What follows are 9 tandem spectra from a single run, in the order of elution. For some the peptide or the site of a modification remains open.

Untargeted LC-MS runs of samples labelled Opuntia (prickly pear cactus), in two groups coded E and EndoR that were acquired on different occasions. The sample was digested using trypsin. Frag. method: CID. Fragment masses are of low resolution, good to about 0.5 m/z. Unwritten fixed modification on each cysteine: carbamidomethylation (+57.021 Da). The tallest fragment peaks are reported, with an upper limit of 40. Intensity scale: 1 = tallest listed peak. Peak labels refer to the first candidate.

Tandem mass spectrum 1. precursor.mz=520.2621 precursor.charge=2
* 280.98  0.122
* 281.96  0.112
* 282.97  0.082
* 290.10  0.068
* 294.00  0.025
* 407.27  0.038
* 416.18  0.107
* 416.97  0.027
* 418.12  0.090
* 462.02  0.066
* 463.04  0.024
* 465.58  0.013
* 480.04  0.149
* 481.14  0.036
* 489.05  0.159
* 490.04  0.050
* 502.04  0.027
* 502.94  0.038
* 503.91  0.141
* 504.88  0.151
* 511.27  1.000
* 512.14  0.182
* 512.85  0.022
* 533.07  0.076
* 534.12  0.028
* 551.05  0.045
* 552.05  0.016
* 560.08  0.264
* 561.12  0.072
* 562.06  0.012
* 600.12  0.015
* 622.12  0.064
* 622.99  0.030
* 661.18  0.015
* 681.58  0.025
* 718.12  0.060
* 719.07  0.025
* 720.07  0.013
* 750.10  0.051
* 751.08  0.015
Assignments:
m/z 290.10: y2 +DR
m/z 418.12: y3 +Q
m/z 489.05: y4 +A
m/z 560.08: y5 +A
m/z 280.98: y5++
m/z 718.12: y7 +GT
m/z 416.18: y8++ +L
m/z 480.04: b5
m/z 551.05: b6 +A
m/z 622.12: b7 +A
m/z 750.10: b8 +Q
m/z 462.02: b5-H2O
m/z 533.07: b6-H2O
m/z 294.00: a3
m/z 511.27: p-H2O++
m/z 481.14: b5 13C
m/z 490.04: y4 13C
m/z 552.05: b6 13C
m/z 561.12: y5 13C
m/z 622.99: b7 13C
m/z 719.07: y7 13C
m/z 751.08: b8 13C
Hits:
  (pyro)-QPLGTAAQDR (0.99)
Cleavages seen: 6 of 9 | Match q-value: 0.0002 | Neutral mass: 1038.510 Da

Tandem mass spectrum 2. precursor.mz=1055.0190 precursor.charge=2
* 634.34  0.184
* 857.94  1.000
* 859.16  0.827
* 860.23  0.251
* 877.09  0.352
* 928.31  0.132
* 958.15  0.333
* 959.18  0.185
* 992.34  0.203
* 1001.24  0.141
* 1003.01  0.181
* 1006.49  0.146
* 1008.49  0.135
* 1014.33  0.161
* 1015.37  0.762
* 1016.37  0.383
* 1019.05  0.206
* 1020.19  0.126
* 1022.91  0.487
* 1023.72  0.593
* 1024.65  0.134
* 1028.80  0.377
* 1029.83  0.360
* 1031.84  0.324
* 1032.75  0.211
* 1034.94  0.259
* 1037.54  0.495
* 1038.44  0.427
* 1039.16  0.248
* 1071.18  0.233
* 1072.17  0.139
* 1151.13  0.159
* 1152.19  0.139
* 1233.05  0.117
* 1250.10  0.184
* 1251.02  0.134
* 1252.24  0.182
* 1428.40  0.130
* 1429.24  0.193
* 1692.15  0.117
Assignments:
m/z 958.15: y9
m/z 1071.18: y10 +I
m/z 1151.13: b10
m/z 1250.10: b11 +V
m/z 959.18: y9 13C
m/z 1072.17: y10 13C
m/z 1152.19: b10 13C
m/z 1251.02: b11 13C
Hits:
  GM(ox)IVDDEYVIVGSANINQR (0.60)
Neutral mass: 2108.023 Da

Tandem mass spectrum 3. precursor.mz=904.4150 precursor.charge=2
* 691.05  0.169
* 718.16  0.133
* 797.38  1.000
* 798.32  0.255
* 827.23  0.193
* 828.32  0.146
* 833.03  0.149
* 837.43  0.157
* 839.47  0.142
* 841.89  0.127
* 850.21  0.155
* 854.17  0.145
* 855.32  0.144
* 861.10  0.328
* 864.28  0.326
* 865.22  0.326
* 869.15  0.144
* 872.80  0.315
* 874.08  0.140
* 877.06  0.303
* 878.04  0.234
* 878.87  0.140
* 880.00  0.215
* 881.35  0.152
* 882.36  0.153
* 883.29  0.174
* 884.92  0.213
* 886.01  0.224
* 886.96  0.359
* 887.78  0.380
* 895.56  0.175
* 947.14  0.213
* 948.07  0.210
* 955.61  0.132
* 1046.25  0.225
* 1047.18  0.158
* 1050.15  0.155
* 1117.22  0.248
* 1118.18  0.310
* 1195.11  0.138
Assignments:
m/z 718.16: y6
m/z 947.14: y8 +ND
m/z 1046.25: y9 +V
m/z 1117.22: y10 +A
m/z 691.05: b6
m/z 861.10: b8 +AV
m/z 1047.18: y9 13C
Hits:
  DDM(ox)DVVAVNDPFIDAR (0.90)
Cleavages seen: 4 of 15 | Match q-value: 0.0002 | Neutral mass: 1806.815 Da

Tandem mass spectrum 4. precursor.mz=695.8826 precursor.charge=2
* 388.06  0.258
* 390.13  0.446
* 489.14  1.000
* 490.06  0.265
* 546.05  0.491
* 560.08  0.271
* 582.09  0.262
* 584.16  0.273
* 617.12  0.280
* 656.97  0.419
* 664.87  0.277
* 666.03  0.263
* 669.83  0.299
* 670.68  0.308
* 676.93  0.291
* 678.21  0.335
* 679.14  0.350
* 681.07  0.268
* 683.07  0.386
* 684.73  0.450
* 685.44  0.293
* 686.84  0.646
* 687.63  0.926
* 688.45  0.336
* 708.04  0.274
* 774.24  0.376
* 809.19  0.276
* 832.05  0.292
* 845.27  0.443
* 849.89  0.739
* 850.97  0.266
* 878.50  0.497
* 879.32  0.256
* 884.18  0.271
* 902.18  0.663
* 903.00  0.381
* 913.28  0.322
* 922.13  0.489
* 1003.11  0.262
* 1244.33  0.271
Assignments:
m/z 388.06: y3 +QLK
m/z 489.14: y4 +T
m/z 560.08: y5 +A
m/z 774.24: y7 +DV
m/z 845.27: y8 +A
m/z 546.05: b5
m/z 617.12: b6 +A
m/z 902.18: b9 +DVA
m/z 1244.33: b12 +TQL
m/z 884.18: b9-H2O
m/z 686.84: p-H2O++
m/z 490.06: y4 13C
m/z 903.00: b9 13C
Hits:
  GDLFLADVATQLK (0.99)
Cleavages seen: 6 of 12 | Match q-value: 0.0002 | Neutral mass: 1389.751 Da

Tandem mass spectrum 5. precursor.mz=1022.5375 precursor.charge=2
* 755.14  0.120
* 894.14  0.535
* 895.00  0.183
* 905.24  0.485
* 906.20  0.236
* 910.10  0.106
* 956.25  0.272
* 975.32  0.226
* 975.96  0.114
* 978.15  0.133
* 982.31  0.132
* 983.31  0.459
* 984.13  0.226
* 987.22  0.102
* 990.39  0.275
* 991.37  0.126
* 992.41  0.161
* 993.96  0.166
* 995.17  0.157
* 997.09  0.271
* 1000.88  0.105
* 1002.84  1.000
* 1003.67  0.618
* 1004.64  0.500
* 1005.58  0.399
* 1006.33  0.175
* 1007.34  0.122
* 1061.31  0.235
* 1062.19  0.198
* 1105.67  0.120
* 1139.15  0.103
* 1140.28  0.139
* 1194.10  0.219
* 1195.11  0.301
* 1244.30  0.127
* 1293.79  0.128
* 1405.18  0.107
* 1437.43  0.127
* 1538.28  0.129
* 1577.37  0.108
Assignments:
m/z 905.24: y9
m/z 1061.31: y11 +GV
m/z 894.14: y18++
m/z 755.14: b8
m/z 983.31: b10 +DL
m/z 1437.43: b16
m/z 906.20: y9 13C
m/z 984.13: b10 13C
m/z 1062.19: y11 13C
Hits:
  AGEPITADDLGVGGALTVLM(ox)K (0.90)
Cleavages seen: 5 of 20 | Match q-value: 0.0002 | Neutral mass: 2043.060 Da

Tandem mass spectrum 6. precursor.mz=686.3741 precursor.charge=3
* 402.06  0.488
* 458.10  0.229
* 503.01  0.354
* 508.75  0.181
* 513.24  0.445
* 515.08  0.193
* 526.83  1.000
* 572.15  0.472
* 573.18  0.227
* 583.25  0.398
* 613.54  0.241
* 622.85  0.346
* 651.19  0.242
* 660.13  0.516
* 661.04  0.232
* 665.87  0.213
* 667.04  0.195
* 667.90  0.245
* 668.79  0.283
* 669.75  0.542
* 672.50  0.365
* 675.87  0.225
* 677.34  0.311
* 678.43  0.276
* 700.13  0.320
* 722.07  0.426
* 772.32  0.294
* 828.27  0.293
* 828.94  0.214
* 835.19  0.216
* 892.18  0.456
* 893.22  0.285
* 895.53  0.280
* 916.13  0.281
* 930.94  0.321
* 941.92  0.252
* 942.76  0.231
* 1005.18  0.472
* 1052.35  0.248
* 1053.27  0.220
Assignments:
m/z 402.06: y3 +NIR
m/z 515.08: y4 +I
m/z 572.15: y5 +G
m/z 700.13: y6 +Q
m/z 1052.35: y10
m/z 526.83: y10++
m/z 583.25: y11++ +L
m/z 722.07: b7
m/z 892.18: b9 +GL
m/z 1005.18: b10 +L
m/z 503.01: b10++
m/z 622.85: b13++ +PAA
m/z 828.27: b17++
m/z 941.92: b19++ +NI
m/z 613.54: b13-H2O++
m/z 573.18: y5 13C
m/z 893.22: b9 13C
Hits:
  TSEM(ox)SAVGLLPAALQGINIR (0.90)
Cleavages seen: 9 of 19 | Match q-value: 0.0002 | Neutral mass: 2056.100 Da

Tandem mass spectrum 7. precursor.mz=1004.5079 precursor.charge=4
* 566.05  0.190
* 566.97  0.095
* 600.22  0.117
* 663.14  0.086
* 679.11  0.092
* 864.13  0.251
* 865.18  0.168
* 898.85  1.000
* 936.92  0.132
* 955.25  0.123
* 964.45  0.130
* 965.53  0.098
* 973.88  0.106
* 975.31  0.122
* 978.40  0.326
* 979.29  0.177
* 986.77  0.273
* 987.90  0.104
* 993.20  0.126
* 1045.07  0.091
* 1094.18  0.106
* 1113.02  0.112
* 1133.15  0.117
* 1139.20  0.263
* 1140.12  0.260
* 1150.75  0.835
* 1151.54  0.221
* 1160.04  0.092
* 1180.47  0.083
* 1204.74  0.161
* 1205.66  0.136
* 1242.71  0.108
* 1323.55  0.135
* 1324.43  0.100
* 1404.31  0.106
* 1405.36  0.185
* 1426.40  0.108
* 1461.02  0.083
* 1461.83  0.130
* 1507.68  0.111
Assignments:
m/z 566.05: y4
m/z 679.11: y5 +I
m/z 864.13: y7 +GQ
m/z 993.20: y8 +E
m/z 1094.18: y9 +T
m/z 978.40: y17++
m/z 1139.20: y30+++
m/z 600.22: b6
m/z 1323.55: b25++
m/z 1461.02: b27++ +YI
m/z 975.31: y8-H2O
m/z 566.97: y4 13C
m/z 865.18: y7 13C
Hits:
  GSITQIPILTM(ox)PNDDITHPTPDLTGYITEGQIYIDR (0.90)
Cleavages seen: 8 of 35 | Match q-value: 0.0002 | Neutral mass: 4014.002 Da

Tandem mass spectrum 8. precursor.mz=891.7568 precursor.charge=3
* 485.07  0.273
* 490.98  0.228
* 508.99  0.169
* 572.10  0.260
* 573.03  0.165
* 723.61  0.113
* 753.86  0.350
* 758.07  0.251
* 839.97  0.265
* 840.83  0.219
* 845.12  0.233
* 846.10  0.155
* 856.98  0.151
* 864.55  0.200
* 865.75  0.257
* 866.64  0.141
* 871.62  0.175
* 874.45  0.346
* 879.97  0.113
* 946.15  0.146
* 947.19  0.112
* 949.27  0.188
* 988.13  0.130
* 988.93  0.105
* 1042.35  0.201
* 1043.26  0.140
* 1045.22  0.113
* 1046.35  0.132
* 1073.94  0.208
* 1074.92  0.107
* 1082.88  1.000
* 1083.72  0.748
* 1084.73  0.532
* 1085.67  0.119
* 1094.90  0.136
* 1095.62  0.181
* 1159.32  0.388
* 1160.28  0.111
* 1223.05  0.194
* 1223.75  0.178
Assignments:
m/z 485.07: y3 +FYR
m/z 572.10: y4 +S
m/z 758.07: y5 +W
m/z 845.12: y6 +S
m/z 946.15: y7 +T
m/z 723.61: y12++
m/z 1082.88: y19++
m/z 508.99: b4
m/z 864.55: b16++
m/z 1094.90: b20++
m/z 490.98: b4-H2O
m/z 949.27: b18-H2O++
m/z 1159.32: b21-H2O++
m/z 1042.35: y8-NH3 or b19-H2O++
m/z 846.10: y6 13C
m/z 947.19: y7 13C
Hits:
  DYTEPPPAPLFEAGELTSWSFYR (0.90)
Cleavages seen: 7 of 22 | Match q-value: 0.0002 | Neutral mass: 2672.249 Da

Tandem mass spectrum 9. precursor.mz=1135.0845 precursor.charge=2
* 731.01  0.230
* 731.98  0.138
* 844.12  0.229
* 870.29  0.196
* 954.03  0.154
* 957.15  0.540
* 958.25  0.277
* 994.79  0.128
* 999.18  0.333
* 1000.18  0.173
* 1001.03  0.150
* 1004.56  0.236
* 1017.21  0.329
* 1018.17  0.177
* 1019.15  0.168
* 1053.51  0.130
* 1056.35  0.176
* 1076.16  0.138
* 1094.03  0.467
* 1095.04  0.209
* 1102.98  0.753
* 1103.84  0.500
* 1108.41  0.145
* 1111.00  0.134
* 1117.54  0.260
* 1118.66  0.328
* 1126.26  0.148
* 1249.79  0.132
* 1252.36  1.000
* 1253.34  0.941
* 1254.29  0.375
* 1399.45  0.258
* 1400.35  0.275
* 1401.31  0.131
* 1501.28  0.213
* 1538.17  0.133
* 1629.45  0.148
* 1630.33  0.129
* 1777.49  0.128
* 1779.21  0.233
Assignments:
m/z 731.01: y7
m/z 844.12: y8 +I
m/z 957.15: y9 +L
m/z 1056.35: y10 +V
m/z 1252.36: y12 +PV
m/z 1399.45: y13 +F
m/z 1629.45: y15 +ET
m/z 870.29: b7
m/z 1017.21: b8 +F
m/z 999.18: b8-H2O
m/z 731.98: y7 13C
m/z 958.25: y9 13C
m/z 1000.18: b8-H2O 13C
m/z 1018.17: b8 13C
m/z 1253.34: y12 13C
m/z 1400.35: y13 13C
m/z 1630.33: y15 13C
Hits:
  M(ox)PTFFETFPVVLIDGDGIVR (0.90)
Cleavages seen: 7 of 19 | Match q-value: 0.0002 | Neutral mass: 2268.154 Da